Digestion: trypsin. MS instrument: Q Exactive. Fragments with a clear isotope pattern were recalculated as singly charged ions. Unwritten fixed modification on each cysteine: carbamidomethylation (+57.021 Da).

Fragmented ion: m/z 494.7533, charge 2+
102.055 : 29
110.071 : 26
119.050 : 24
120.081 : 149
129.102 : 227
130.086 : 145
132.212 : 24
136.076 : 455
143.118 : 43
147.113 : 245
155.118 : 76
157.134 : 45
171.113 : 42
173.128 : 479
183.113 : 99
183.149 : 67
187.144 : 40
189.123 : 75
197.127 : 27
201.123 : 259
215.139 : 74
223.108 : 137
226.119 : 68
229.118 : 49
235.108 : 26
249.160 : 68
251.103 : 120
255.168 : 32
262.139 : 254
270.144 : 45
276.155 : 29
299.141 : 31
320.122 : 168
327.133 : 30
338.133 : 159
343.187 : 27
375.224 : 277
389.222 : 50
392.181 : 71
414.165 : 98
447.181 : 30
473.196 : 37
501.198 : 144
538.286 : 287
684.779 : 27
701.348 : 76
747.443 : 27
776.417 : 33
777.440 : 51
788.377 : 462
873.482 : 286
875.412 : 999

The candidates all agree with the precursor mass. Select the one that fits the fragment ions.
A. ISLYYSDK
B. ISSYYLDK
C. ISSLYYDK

Option B: ISSYYLDK. Match counts for b and y ions: 5 for A, 8 for B and 6 for C.

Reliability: confident, 99%
Peak labels: 129.102: y1-H2O, 130.086: y1-NH3, 136.076: imm. Y, 147.113: y1, 173.128: a2, 183.113: b2-H2O, 201.123: b2, 223.108: internal-SY-CO, 229.118: internal-LD, 251.103: internal-SY, 262.139: y2, 270.144: b3-H2O, 299.141: internal-YY-CO, 320.122: internal-SSY-H2O, 327.133: internal-YY, 338.133: internal-SSY, 375.224: y3, 392.181: internal-YLD, 414.165: internal-SYY, 501.198: internal-SSYY, 538.286: y4, 701.348: y5, 788.377: y6, 875.412: y7